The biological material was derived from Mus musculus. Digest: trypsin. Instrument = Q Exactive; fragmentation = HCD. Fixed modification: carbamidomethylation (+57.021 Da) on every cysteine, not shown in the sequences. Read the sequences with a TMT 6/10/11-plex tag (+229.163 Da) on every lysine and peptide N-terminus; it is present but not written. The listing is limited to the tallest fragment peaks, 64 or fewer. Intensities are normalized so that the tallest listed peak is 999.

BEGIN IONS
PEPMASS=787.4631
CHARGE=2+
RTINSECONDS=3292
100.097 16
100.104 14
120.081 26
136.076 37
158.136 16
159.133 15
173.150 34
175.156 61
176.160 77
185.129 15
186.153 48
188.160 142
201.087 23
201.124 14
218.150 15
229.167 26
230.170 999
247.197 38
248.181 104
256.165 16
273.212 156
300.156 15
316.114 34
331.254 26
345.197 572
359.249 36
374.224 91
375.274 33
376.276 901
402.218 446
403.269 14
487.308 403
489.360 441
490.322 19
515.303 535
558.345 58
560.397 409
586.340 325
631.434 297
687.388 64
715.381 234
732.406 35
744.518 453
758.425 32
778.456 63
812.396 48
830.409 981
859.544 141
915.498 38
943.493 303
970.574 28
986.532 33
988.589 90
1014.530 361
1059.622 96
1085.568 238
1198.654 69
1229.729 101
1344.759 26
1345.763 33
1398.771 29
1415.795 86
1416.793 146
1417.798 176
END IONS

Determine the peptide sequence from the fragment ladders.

The precursor, m/z 787.4631 with charge state 2+, has neutral mass 1572.912 Da.

Stepping through the y ions from the C-terminus, beginning from water plus a proton (19.018):
y1 376.276: +357.258 = K(+229.16)
y2 489.360: +113.084 = L/I
y3 560.397: +71.037 = A
y4 631.434: +71.037 = A
y5 744.518: +113.084 = L/I
y6 859.544: +115.026 = D
y7 988.589: +129.045 = E
y8 1059.622: +71.033 = A
y10 1229.729: +170.107 = possibly A + V, or G + L/I
Final y -> MH+: 344.19 = D with the terminal +229.16

The b series goes from the N-terminus, and its starting value is a proton (1.007):
b1 345.197: +344.190 = D with the terminal +229.16
b2 402.218: +57.021 = G
b3 515.303: +113.085 = L/I
b4 586.340: +71.037 = A
b5 715.381: +129.041 = E
b6 830.409: +115.028 = D
b7 943.493: +113.084 = L/I
b8 1014.530: +71.037 = A
b9 1085.568: +71.038 = A
b10 1198.654: +113.086 = L/I
Last b ion to MH+ minus water: 357.25 = K(+229.16)

The spectrum matches DGLAEDLAALK, whose calculated mass is 1572.913 Da. The steps do not tell L from I, so the letters chosen there are not shown by the ladders.

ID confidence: 99%
Assignments: internal LA at 185.129 | internal AE at 201.087 | intact tag at 230.170 | internal LAA at 256.165 | internal DLA at 300.156 | internal AED at 316.114 | b1 at 345.197 | y1-NH3 at 359.249 | a2 at 374.224 | y1 at 376.276 | b2 at 402.218 | a3 at 487.308 | y2 at 489.360 | b3 at 515.303 | a4 at 558.345 | y3 at 560.397 | b4 at 586.340 | y4 at 631.434 | a5 at 687.388 | b5 at 715.381 | y5 at 744.518 | parent-H2O^2 at 778.456 | b6-H2O at 812.396 | b6 at 830.409 | y6 at 859.544 | a7 at 915.498 | b7 at 943.493 | y7-H2O at 970.574 | a8 at 986.532 | y7 at 988.589 | b8 at 1014.530 | y8 at 1059.622 | b9 at 1085.568 | b10 at 1198.654 | y10 at 1229.729